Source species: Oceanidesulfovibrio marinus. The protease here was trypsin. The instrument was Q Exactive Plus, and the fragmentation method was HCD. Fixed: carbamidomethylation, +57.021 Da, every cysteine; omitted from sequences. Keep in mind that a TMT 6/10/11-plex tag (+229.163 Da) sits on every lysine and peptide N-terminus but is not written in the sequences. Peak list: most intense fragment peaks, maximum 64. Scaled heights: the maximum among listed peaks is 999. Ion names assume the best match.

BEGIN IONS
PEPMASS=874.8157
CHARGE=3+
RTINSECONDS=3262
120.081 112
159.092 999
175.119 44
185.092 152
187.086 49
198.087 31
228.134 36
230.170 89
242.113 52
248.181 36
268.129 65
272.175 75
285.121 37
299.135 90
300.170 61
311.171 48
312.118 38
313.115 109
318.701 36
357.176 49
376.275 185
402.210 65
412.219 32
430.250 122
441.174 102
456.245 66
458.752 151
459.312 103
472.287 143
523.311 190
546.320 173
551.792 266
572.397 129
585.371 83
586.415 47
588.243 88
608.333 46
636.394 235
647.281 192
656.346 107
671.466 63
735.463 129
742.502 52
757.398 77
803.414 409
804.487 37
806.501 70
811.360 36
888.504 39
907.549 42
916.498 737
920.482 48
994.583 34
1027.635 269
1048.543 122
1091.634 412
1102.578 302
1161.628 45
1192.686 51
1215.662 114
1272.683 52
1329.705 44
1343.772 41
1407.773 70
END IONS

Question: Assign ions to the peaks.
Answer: {"y1": 376.275, "y2": 523.311, "y3": 636.394, "y3^2": 318.701, "y4": 735.463, "y5": 806.501, "y6": 907.549, "y7": 994.583, "y8": 1091.634, "y8^2": 546.320, "y9": 1192.686, "y12": 1407.773, "b2": 430.250, "b4": 656.346, "b5": 803.414, "b6": 916.498, "b7": 1102.578, "b8": 1215.662, "b9": 1272.683, "b10": 1329.705, "y2-64": 459.312, "y3-64": 572.397, "y4-64": 671.466, "y5-64": 742.502, "y8-64": 1027.635, "y12-64": 1343.772, "a6": 888.504, "int(PS)": 185.092, "int(IGG)": 228.134, "int(IW-28)": 272.175, "int(IW)": 300.170, "int(GTTP)": 357.176, "int(PSTAV)": 456.245, "Imm-F": 120.081, "Imm-W": 159.092, "intact tag": 230.170}

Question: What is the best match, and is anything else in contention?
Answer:
1. AEPEFIWIGGTTPSTAVIM[Oxidation]K (99%)

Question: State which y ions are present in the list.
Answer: y1, y2, y3, y4, y5, y6, y7, y8, y9 and y12.

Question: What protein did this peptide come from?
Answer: ABC transporter substrate-binding protein (E8L03_20535, A0ABX6NNF5), residues 231 to 250 (shared; other genes: 1).